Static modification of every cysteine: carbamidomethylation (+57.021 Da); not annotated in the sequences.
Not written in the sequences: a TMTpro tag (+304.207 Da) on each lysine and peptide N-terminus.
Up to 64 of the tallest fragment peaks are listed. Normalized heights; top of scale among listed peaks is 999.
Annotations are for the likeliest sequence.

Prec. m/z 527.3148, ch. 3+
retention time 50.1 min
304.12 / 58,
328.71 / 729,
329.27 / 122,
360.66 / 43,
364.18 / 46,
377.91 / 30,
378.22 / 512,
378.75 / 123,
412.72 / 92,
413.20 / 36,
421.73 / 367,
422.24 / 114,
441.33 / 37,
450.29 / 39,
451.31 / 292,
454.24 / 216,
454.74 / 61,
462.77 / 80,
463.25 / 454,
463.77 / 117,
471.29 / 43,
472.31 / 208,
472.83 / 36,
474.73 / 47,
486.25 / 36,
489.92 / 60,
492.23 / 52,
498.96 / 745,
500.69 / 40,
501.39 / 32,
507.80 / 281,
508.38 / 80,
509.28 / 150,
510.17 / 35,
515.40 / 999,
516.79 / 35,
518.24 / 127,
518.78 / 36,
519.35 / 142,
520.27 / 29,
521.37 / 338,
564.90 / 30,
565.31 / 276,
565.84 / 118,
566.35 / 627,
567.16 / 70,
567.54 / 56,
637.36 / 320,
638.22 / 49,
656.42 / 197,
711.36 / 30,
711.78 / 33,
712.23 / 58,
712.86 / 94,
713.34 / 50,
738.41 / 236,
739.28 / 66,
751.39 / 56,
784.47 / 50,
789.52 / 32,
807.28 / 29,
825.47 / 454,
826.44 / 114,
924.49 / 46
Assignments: 451.31 [y1], 566.35 [y2], 637.36 [y3], 738.41 [y4], 825.47 [y5], 924.49 [y6], 462.77 [y6++], 519.35 [b2], 656.42 [b3], 328.71 [b3++], 421.73 [b5++], 472.31 [b6++], 507.80 [b7++], 565.31 [b8++], 501.39 [b2-H2O], 498.96 [b7-H2O++], 378.22 [b4++ or a1], 454.24 [y6-NH3++ or y6-H2O++], 521.37 [parent-H2O+++], 520.27 [b2 M+1], 567.16 [y2 M+1], 638.22 [y3 M+1], 739.28 [y4 M+1], 826.44 [y5 M+1]
Best hit: TLHVSTADK
Certainty: near certain, 99%
Monoisotopic mass: 1578.9227 Da; Error: -0.1 ppm; Explained intensity: 63%; Cleavages seen: 7 of 8; Taxon: Streptomyces formicae; Order not fixed by the main ion series: T1-L2

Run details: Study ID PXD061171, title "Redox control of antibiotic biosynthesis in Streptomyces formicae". Sample from Streptomyces formicae. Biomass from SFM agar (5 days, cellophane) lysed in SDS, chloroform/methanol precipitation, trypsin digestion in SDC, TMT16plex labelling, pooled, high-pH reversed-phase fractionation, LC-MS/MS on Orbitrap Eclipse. The sample: material: whole-cell biomass; medium: SFM agar; time: 5 days growth. Proteolytic enzyme: trypsin. Run on Orbitrap Eclipse, fragmented with CID. Fragment tolerance: 0.5 m/z.